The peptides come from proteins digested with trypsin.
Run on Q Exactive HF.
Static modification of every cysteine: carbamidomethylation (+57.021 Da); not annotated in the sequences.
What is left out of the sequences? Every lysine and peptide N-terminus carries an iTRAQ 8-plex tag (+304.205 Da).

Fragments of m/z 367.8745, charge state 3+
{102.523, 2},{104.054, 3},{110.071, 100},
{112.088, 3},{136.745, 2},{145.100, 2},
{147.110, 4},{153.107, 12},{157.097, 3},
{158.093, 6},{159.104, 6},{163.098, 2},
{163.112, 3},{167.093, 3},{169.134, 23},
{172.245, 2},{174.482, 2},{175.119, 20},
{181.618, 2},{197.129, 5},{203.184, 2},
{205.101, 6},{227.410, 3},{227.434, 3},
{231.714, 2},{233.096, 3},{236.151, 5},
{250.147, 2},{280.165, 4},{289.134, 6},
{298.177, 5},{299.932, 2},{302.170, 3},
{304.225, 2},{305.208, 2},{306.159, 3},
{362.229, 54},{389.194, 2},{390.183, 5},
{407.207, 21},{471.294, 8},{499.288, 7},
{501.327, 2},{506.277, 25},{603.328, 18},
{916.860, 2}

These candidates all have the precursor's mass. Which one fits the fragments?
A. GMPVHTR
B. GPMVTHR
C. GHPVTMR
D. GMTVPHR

Option C: GHPVTMR. How many b and y ions does each candidate match? 2 for A, 2 for B, 9 for C and 2 for D.

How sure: almost certain
Matched peaks:
mz,ion
175.119,y1
306.159,y2
407.207,y3
506.277,y4
603.328,y5
302.170,y5^2+
362.229,b1
499.288,b2
250.147,b2^2+
158.093,y1-17
289.134,y2-17
389.194,y3-18
390.183,y3-17
471.294,a2
169.134,PV-28 internal
197.129,PV internal
205.101,TM-28 internal
233.096,TM internal
280.165,PVT-18 internal
298.177,PVT internal
104.054,imm M
110.071,imm H
112.088,imm R-17